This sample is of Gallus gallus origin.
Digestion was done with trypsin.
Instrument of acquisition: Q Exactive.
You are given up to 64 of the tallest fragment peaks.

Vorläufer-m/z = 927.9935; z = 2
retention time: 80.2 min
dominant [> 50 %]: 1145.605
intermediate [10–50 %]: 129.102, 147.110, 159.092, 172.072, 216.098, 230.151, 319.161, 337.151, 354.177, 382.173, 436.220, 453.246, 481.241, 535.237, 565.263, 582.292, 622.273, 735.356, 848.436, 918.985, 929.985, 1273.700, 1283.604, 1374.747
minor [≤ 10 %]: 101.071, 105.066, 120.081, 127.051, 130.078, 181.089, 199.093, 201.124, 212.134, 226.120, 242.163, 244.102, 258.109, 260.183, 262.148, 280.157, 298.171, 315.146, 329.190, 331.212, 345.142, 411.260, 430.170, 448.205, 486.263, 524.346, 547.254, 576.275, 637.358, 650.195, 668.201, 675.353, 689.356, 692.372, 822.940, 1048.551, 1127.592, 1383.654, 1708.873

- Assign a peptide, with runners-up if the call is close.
  #1 [Gln->pyro-Glu]-QVGNVTKPTVIISSEGDK, 99%

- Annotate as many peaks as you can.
  101.071 = imm(Q) | 129.102 = y_1-H2O | 147.110 = y_1 | 172.072 = int(GN) | 201.124 = int(VT) | 230.151 = int(TK) | 319.161 = y_3 | 354.177 = a_4 | 382.173 = b_4 | 411.260 = int(PTVI) | 448.205 = y_4 | 453.246 = a_5 | 481.241 = b_5 | 524.346 = int(PTVII) | 535.237 = y_5 | 565.263 = b_6-NH3 | 582.292 = b_6 | 622.273 = y_6 | 637.358 = y_12 2+ | 692.372 = b_7-H2O | 735.356 = y_7 | 822.940 = y_16 2+ | 848.436 = y_8 | 918.985 = prec-H2O 2+ | 1048.551 = y_10 | 1127.592 = y_11-H2O | 1145.605 = y_11 | 1273.700 = y_12 | 1374.747 = y_13 | 1708.873 = b_17

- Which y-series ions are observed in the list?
  y1, y3, y4, y5, y6, y7, y8, y10, y11, y12, y13 and y16.

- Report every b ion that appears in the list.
  b4, b5, b6 and b17.

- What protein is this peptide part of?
  Fatty acid-binding protein, brain (FABP7, Q05423), residues 32 to 49.

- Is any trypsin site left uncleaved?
  No missed cleavages.